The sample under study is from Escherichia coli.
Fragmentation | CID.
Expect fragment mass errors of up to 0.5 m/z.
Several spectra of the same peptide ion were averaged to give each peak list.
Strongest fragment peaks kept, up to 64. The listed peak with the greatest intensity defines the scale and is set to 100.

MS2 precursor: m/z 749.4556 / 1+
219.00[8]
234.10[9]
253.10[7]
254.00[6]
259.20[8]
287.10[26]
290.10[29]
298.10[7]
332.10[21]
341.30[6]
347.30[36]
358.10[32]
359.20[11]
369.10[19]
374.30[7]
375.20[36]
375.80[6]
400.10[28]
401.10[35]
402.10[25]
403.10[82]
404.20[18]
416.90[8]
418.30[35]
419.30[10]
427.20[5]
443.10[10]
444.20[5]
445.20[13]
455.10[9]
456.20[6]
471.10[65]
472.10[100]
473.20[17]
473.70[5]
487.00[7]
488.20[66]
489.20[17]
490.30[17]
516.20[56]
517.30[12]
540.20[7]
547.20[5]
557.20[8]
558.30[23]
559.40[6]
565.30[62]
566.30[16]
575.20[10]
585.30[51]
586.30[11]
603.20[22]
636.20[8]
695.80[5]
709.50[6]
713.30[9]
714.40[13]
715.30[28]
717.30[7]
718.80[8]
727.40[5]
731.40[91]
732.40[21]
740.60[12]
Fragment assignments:
m/z 234.10: y2 +SK
m/z 347.30: y3 +L
m/z 418.30: y4 +A
m/z 565.30: y5 +F
m/z 332.10: b3 +LAF
m/z 403.10: b4 +A
m/z 516.20: b5 +L
m/z 603.20: b6 +S
m/z 400.10: y4-H2O
m/z 401.10: y4-NH3
m/z 585.30: b6-H2O
m/z 375.20: a4
m/z 488.20: a5
m/z 575.20: a6
m/z 731.40: precursor-H2O
m/z 404.20: b4 iso1
m/z 419.30: y4 iso1
m/z 517.30: b5 iso1
m/z 566.30: y5 iso1
m/z 586.30: b6-H2O iso1
Proposed peptide: LAFALSK
Reliability: secure, 99%
Modified residues: none
Elemental formula: C36H60N8O9
Theoretical neutral mass: 748.4483 Da
Matched intensity: 52%
Backbone bonds with an ion: 5 of 6
Protein match: Tol-Pal system protein TolB (tolB, P0A855)
Organism: Escherichia coli